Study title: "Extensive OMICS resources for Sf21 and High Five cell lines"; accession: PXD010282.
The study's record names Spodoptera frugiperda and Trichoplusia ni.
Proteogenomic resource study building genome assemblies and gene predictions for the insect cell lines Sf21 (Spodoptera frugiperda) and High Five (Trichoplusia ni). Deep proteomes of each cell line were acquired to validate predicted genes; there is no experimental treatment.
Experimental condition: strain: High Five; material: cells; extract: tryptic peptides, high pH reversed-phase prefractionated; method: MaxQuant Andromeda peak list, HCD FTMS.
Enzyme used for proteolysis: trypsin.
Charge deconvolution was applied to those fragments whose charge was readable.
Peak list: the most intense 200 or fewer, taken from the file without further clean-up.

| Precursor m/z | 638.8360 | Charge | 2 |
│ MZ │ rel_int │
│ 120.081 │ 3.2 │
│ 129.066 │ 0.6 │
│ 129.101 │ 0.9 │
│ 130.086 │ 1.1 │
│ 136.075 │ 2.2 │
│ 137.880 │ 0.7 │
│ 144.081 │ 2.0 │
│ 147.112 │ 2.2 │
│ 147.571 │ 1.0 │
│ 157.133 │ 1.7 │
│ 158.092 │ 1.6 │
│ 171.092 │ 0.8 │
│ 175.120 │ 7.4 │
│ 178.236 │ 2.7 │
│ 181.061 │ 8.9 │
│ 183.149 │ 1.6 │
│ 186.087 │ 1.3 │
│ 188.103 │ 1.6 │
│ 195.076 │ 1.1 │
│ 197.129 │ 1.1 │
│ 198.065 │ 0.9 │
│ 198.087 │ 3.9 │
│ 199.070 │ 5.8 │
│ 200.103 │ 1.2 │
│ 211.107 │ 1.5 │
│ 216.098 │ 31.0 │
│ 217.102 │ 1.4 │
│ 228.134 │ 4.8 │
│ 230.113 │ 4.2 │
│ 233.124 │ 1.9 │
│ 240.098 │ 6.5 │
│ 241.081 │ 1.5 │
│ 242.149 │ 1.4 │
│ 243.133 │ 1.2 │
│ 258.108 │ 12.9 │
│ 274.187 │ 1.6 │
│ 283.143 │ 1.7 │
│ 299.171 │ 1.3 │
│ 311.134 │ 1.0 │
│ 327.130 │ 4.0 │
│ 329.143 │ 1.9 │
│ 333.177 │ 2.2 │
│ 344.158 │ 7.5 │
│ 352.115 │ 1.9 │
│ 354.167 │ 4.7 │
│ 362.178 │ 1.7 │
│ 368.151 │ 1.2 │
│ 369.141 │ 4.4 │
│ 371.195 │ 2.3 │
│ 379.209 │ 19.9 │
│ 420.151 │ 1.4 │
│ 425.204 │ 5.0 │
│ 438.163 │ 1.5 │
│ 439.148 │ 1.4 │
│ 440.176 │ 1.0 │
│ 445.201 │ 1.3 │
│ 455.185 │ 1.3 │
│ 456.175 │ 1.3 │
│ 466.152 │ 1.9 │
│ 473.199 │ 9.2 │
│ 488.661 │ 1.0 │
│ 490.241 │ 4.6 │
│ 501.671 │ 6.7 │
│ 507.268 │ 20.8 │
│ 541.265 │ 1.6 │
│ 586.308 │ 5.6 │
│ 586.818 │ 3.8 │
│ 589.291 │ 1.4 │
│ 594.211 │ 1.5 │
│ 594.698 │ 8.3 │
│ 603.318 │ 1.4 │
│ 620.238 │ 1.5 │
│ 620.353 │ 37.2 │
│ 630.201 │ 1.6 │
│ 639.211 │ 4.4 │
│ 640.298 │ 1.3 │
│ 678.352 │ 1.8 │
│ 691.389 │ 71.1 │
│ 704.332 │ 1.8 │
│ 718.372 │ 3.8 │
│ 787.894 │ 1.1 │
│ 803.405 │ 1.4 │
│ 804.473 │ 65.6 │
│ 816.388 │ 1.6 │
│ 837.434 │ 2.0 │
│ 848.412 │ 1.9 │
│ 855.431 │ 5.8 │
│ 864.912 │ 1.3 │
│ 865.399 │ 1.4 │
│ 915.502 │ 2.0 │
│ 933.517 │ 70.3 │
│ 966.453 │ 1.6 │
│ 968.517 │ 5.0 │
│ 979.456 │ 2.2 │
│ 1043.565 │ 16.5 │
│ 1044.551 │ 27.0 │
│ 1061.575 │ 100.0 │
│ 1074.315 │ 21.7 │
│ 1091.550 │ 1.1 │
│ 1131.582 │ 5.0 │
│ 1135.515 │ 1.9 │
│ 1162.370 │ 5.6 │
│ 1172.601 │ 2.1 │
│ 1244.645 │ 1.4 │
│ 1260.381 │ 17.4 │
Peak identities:
- immonium F, 120.081
- y1-NH3, 158.092
- y1, 175.120
- internal-QG, 186.087
- a2, 188.103
- b2-H2O, 198.087
- b2-NH3, 199.070
- b2, 216.098
- b2 isotope, 217.102
- internal-QE-CO, 230.113
- internal-QE-H2O, 240.098
- internal-LQ, 242.149
- internal-EL, 243.133
- internal-QE, 258.108
- internal-LQG, 299.171
- b3-NH3, 327.130
- b3, 344.158
- internal-QEL, 371.195
- y3, 379.209
- b4-H2O, 455.185
- b4-NH3, 456.175
- b4, 473.199
- y4-NH3, 490.241
- y4, 507.268
- y5, 620.353
- y6, 691.389
- y7, 804.473
- y8-H2O, 915.502
- y8, 933.517
- y9-H2O, 1043.565
- y9-NH3, 1044.551
- y9, 1061.575
- y10-NH3, 1172.601
Best match: SQQELALQGFR
Reliability: 99%
Mods: none
Molecular formula: C55H89N17O18
Theoretical neutral mass: 1275.6571 Da
Error: +0.2 ppm
Matched intensity: 73%
Backbone bonds with an ion: 8 of 10
Observed mass: 1275.657 Da